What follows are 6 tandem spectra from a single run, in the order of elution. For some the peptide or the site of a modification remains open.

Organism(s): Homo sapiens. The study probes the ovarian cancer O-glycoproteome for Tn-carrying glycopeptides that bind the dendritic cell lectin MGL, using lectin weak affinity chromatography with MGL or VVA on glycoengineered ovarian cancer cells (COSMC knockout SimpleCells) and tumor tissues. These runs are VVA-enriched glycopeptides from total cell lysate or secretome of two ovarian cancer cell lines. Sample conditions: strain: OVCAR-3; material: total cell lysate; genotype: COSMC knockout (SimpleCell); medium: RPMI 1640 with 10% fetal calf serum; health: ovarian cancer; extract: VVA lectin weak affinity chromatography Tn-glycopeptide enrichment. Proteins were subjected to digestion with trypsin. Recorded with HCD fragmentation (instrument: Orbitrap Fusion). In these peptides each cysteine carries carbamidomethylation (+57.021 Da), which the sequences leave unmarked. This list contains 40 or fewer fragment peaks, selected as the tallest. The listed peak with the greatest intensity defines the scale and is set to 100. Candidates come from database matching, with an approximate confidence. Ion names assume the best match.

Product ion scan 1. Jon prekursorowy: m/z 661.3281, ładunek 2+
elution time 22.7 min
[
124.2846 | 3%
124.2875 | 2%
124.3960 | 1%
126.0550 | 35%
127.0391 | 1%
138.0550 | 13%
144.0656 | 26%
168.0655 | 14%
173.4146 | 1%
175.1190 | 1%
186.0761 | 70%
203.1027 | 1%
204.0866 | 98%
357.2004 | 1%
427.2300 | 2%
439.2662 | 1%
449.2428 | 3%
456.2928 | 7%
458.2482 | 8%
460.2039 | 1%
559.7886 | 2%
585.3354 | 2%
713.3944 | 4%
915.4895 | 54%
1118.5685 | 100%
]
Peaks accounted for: 138.0550 ox HexNAc fragment; 144.0656 ox HexNAc fragment; 168.0655 ox HexNAc-2H2O; 175.1190 y1; 186.0761 ox HexNAc-H2O; 203.1027 b2; 204.0866 ox HexNAc; 357.2004 y6++; 439.2662 y4-NH3; 456.2928 y4; 458.2482 Y0++; 460.2039 b4; 559.7886 Y1++; 585.3354 y5; 713.3944 y6; 915.4895 Y0; 1118.5685 Y1
Interpretation: TTQEPLAR + O-linked sugar of composition HexNAc2 (+406.159 Da) (site open)
Reliability: 90%
Observed mass: 1320.642 Da

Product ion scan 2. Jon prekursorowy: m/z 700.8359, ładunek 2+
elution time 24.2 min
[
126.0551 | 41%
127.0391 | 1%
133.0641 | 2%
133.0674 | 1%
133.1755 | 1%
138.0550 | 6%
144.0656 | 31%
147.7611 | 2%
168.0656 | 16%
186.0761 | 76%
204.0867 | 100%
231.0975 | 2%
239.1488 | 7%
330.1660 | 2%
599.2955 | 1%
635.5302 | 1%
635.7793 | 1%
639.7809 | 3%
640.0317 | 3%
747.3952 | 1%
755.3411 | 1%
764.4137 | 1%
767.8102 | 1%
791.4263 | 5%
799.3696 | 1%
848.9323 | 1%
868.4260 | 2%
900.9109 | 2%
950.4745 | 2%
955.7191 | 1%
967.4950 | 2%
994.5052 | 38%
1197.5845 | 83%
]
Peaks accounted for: nothing assigned
Interpretation: not identified
Observed mass: 1399.657 Da

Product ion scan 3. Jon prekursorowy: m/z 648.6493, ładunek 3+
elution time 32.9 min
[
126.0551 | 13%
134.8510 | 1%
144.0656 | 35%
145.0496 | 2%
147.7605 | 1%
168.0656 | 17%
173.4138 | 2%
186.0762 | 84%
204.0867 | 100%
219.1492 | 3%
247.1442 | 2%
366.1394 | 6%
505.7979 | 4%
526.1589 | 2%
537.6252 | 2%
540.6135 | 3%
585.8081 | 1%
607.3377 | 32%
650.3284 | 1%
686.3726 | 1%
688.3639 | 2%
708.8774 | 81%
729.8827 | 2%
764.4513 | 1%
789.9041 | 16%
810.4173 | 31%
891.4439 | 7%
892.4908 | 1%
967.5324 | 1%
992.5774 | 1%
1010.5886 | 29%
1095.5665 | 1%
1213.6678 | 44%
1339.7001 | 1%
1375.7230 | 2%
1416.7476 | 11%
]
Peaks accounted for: nothing assigned
Interpretation: unassigned
Observed mass: 1942.926 Da

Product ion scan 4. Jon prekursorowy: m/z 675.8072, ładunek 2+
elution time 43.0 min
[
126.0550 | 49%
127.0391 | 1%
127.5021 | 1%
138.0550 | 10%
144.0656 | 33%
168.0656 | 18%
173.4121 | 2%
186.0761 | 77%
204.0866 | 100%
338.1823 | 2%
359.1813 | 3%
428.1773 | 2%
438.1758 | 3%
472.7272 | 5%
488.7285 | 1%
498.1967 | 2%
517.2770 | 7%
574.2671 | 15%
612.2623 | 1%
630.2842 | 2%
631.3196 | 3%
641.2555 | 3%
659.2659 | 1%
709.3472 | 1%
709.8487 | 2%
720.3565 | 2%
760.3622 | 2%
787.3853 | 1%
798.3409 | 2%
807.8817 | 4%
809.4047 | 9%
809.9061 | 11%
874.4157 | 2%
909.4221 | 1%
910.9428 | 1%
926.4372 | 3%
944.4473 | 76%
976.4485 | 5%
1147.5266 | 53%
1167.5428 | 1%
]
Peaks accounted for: 138.0550 ox HexNAc fragment; 144.0656 ox HexNAc fragment; 168.0656 ox HexNAc-2H2O; 186.0761 ox HexNAc-H2O; 204.0866 ox HexNAc; 428.1773 b4; 472.7272 Y0++; 517.2770 y4; 574.2671 Y1++; 612.2623 b6; 631.3196 y5; 760.3622 y6; 798.3409 b7; 944.4473 Y0; 1147.5266 Y1
Interpretation: SPENPSWK and O-linked sugar of composition HexNAc2 (+406.159 Da), position not fixed by the fragments
Reliability: 90%
Observed mass: 1349.600 Da

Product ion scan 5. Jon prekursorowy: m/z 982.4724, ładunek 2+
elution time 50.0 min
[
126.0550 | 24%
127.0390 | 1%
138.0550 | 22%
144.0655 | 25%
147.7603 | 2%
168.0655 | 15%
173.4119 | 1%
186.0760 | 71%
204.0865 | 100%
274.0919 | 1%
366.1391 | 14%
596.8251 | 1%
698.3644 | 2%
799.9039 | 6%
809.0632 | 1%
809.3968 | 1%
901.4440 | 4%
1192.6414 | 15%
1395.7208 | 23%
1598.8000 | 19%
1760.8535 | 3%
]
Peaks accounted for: nothing assigned
Interpretation: not identified
Observed mass: 1962.930 Da

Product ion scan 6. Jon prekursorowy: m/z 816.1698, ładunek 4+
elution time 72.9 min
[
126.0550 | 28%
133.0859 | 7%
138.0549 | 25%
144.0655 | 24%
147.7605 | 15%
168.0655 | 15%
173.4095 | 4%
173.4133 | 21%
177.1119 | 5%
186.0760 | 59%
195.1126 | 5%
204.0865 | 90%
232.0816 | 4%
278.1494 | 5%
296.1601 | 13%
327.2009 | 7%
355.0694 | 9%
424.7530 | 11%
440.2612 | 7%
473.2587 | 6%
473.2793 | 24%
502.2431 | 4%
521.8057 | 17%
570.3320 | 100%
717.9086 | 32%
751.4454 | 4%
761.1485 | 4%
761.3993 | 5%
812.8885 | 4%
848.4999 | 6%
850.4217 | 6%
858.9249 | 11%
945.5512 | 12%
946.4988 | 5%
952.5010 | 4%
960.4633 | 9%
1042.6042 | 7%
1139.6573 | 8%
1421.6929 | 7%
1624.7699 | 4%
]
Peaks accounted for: nothing assigned
Interpretation: unidentified
Observed mass: 3260.650 Da